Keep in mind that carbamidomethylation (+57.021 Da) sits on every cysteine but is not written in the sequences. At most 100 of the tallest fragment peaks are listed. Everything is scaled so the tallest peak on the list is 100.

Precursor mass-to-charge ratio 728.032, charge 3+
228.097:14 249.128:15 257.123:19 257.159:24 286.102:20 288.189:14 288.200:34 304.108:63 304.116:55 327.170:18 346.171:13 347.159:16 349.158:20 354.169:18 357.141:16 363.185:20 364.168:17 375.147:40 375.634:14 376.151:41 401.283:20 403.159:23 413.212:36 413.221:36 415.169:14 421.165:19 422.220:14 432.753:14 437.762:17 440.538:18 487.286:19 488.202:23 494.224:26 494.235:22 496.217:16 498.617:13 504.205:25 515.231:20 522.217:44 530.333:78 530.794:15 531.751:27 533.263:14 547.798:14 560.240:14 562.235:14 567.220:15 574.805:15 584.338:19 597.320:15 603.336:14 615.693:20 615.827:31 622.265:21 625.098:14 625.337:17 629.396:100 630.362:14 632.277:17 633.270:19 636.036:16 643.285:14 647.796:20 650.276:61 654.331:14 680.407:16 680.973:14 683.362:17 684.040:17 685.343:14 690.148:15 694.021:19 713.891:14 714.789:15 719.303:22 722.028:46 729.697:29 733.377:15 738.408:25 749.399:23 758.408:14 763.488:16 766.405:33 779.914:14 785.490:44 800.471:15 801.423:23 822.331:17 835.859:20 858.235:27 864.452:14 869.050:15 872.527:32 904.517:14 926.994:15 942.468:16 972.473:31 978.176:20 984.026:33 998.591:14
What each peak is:
m/z 288.200: y2 +LR
m/z 401.283: y3 +L
m/z 530.333: y4 +E
m/z 629.396: y5 +V
m/z 785.490: y7 +GV
m/z 872.527: y8 +S
m/z 487.286: y9(2+) +T
m/z 738.408: y14(2+)
m/z 304.116: b3 +TSD
m/z 375.147: b4 +A
m/z 522.217: b5 +F
m/z 650.276: b6 +Q
m/z 257.159: y4-NH3(2+)
m/z 615.827: y11-H2O(2+)
m/z 758.408: y15-NH3(2+)
m/z 286.102: b3-H2O
m/z 357.141: b4-H2O
m/z 504.205: b5-H2O
m/z 632.277: b6-H2O
m/z 494.224: a5
m/z 722.028: precursor-H2O(3+)
ID: TSDAFQGGGIQM[Oxidation]TSGVVELLR
Reliability: near certain, 99%
Lower-ranked matches: none
PTMs: oxidation on M12 | Theoretical neutral mass: 2181.0736 Da | Protein match: Photosystem I P700 chlorophyll a apoprotein A1 (psaA, D9IXH7)

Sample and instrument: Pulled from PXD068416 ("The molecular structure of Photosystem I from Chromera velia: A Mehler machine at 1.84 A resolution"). The sample analysed here came from Chromera velia. Experimental condition: extract: in-gel tryptic digest. Protein digestion was performed with trypsin. The mass spectrometer was timsTOF SCP.